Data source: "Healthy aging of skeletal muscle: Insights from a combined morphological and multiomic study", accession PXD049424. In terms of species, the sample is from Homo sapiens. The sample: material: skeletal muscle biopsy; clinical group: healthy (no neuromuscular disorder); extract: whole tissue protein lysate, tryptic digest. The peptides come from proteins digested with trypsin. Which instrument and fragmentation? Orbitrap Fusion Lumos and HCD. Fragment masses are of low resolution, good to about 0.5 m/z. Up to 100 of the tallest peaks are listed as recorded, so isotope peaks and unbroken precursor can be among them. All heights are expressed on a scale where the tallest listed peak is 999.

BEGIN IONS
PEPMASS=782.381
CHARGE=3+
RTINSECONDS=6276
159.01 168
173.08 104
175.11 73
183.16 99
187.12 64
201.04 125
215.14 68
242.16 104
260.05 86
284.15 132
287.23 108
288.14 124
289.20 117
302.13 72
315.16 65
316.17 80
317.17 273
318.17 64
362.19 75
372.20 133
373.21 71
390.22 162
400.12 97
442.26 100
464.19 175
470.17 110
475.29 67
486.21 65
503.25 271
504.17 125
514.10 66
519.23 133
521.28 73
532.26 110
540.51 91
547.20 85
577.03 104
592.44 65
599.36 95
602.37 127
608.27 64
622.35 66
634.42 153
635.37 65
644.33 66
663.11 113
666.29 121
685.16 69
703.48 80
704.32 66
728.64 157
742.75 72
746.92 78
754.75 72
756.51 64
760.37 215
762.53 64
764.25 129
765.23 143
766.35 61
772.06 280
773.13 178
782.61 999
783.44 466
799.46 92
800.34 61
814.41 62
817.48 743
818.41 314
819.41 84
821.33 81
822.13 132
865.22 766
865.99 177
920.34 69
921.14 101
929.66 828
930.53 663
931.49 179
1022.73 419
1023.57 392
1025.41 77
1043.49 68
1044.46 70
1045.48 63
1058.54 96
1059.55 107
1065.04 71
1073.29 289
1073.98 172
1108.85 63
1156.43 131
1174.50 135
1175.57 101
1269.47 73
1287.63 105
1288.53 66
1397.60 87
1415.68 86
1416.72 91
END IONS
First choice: no peptide assigned
Neutral mass: 2344.121 Da